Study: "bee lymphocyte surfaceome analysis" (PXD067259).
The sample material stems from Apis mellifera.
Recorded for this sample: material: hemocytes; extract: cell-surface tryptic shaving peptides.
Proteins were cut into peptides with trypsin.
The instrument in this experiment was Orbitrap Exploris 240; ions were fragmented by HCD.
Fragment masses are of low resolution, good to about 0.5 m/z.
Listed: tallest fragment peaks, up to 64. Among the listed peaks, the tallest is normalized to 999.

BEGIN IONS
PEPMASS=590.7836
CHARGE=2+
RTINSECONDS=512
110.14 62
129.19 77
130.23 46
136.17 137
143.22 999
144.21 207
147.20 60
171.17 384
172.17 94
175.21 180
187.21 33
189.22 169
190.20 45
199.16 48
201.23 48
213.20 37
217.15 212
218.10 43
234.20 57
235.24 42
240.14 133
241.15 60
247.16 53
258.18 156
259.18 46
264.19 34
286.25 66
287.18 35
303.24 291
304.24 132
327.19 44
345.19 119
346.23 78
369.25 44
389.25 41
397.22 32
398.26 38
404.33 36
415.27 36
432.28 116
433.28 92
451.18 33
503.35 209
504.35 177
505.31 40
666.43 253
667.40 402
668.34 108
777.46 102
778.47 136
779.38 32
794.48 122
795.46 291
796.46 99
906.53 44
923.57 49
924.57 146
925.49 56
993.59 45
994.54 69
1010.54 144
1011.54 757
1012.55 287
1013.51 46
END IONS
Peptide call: AVSEQYAEQR - 0.99
Formula: C49H77N15O19; Matched intensity: 42%; Cleavages seen: 8 of 9; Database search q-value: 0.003; Species: Apis mellifera; Neutral mass: 1179.553 Da
Fragment matches:
- 143.22: a2
- 171.17: b2
- 303.24: y2
- 666.43: y5
- 503.35: y4
- 175.21: y1
- 258.18: b3
- 1010.54: y8
- 136.17: immonium Y
- 240.14: b3-H2O
- 794.48: y6
- 432.28: y3
- 777.46: y6-NH3
- 286.25: y2-NH3
- 923.57: y7
- 993.59: y8-NH3
- 906.53: y7-NH3
- 369.25: b4-H2O
- 415.27: y3-NH3